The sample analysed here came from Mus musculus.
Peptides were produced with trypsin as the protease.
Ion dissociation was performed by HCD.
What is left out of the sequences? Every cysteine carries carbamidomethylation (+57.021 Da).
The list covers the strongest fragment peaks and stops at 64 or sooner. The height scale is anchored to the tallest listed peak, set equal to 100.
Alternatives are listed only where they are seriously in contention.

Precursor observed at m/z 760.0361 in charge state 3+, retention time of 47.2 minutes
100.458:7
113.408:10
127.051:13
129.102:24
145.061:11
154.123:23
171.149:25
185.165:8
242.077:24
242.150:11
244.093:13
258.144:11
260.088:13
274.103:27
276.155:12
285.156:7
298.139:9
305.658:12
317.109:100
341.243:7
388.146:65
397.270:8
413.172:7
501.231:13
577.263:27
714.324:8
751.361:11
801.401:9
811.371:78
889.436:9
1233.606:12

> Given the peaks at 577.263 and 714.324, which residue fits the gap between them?
The match is histidine (H): gap 137.061, residue mass 137.059.

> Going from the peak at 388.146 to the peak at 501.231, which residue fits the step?
A residue mass of 113.084, that of leucine or isoleucine (L/I), matches the observed gap of 113.085.

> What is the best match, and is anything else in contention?
* [+43.0058]-TDGALLVNAM[+15.9949]FFKPHWDEK (confidence 0.90)

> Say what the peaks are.
129.102: y1-H2O+, 145.061: b1+, 242.077: b2-H2O+, 242.150: internal GAL, 244.093: internal DGA, 258.144: y2-H2O+, 260.088: b2+, 276.155: y2+, 285.156: internal VNA, 317.109: b3+, 388.146: b4+, 501.231: b5+, 577.263: y4+, 714.324: y5+, 811.371: y6+, 889.436: y14++, 1233.606: y9+